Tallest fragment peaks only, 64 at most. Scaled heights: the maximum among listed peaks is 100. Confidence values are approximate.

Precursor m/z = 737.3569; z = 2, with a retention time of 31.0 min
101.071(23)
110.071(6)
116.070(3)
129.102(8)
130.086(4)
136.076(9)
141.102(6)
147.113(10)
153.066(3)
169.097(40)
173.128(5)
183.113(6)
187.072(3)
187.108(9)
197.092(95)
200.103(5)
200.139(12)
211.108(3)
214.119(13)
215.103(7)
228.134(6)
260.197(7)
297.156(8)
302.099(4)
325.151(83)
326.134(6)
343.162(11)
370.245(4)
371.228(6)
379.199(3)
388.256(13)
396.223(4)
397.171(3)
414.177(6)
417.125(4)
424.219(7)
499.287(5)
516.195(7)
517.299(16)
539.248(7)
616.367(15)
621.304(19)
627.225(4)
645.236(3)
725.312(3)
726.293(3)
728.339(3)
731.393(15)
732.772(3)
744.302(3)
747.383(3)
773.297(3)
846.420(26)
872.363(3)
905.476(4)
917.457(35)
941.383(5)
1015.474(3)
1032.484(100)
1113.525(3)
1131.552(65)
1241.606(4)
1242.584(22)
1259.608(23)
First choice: (ac)-TAQVDADDVEQLK - 30%
Peaks accounted for: Imm-Q (101.071); a1 (116.070); y1-H2O (129.102); y1-NH3 (130.086); y1 (147.113); DA internal (187.072); a2 (187.108); b2-H2O (197.092); AQ internal (200.103); QV-CO internal (200.139); b2 (215.103); QV internal (228.134); y2 (260.197); DAD internal (302.099); b3-H2O (325.151); b3-NH3 (326.134); b3 (343.162); y3-H2O (370.245); y3-NH3 (371.228); y3 (388.256); DADD internal (417.125); b4-H2O (424.219); y4-H2O (499.287); y4 (517.299); b5-H2O (539.248); y5 (616.367); y11-H2O(2+) (621.304); b7-H2O (725.312); b7-NH3 (726.293); y6 (731.393); y7 (846.420); y8 (917.457); y9 (1032.484); y10 (1131.552); y11-H2O (1241.606); y11-NH3 (1242.584); y11 (1259.608)

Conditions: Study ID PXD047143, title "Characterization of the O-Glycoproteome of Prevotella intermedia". The sample analysed here came from Prevotella intermedia ATCC 25611 = DSM 20706. Recorded for this sample: strain: ATCC 25611. Digestion protease: trypsin. Spectra were acquired on Orbitrap Fusion Lumos.